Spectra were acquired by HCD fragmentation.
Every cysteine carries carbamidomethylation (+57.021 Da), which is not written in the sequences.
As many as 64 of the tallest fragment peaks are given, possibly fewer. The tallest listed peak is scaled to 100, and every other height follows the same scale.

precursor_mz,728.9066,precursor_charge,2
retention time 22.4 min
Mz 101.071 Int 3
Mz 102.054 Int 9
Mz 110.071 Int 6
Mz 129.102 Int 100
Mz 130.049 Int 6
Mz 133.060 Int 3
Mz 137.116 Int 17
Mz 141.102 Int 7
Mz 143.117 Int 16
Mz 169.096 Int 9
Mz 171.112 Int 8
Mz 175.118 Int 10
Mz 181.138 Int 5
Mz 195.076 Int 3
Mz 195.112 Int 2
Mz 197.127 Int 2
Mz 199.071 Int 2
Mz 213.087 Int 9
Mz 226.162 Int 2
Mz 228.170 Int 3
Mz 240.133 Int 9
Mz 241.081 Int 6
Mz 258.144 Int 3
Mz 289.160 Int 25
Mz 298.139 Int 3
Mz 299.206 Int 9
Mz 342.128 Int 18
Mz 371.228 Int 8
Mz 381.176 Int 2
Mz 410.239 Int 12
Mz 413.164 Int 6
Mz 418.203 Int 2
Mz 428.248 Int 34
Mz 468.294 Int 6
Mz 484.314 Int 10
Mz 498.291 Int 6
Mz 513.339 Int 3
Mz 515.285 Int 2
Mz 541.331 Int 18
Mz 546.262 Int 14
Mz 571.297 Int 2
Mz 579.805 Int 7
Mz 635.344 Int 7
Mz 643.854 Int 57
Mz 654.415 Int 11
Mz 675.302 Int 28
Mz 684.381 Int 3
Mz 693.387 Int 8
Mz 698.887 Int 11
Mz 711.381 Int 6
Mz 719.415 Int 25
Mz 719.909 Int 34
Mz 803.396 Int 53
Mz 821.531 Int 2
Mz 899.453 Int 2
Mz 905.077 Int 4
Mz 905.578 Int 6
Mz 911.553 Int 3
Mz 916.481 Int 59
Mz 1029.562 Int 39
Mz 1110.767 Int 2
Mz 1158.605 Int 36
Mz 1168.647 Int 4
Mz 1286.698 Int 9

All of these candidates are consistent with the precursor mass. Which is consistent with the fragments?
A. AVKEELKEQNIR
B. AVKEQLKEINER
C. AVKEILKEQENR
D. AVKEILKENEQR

C; AVKEILKEQENR.

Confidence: 99%
What each peak is: 101.071 is immonium Q, 102.054 is immonium E, 143.117 is a2, 171.112 is b2, 175.118 is y1, 228.170 is int(VK), 240.133 is int(KE-H2O), 258.144 is int(KE), 289.160 is y2, 299.206 is b3, 371.228 is int(KEI), 410.239 is b4-H2O, 418.203 is y3, 428.248 is b4, 484.314 is int(KEIL), 513.339 is a5, 515.285 is y8^2+, 541.331 is b5, 546.262 is y4, 571.297 is y9-NH3^2+, 579.805 is y9^2+, 635.344 is y10-NH3^2+, 643.854 is y10^2+, 654.415 is b6, 675.302 is y5, 684.381 is y11-H2O^2+, 693.387 is y11^2+, 803.396 is y6, 899.453 is y7-NH3, 911.553 is b8, 916.481 is y7, 1029.562 is y8, 1158.605 is y9, 1168.647 is b10, 1286.698 is y10